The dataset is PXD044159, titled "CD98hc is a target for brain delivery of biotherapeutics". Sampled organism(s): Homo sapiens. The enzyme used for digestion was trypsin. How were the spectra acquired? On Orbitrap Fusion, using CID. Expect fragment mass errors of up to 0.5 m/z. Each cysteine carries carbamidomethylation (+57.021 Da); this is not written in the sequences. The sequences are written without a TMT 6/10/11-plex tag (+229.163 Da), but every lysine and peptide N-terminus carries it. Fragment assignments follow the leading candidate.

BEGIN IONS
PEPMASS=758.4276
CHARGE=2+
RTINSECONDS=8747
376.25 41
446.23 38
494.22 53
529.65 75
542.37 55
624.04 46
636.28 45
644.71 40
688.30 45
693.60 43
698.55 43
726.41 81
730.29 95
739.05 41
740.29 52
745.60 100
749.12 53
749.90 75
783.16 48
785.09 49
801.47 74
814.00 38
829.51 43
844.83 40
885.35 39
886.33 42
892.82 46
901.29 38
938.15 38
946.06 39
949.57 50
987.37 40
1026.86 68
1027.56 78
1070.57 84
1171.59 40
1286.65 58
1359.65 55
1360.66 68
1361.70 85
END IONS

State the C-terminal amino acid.
Arginine (R).

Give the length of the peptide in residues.
12 residues long.

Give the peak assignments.
446.23 = b2, 688.30 = b5, 801.47 = b6, 885.35 = y8, 987.37 = b7, 1070.57 = y10, 1171.59 = b9

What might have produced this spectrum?
SEGQGIWALLGR (confidence 0.99)

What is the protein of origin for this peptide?
PHD finger protein 14 (PHF14, O94880), residues 677 to 688.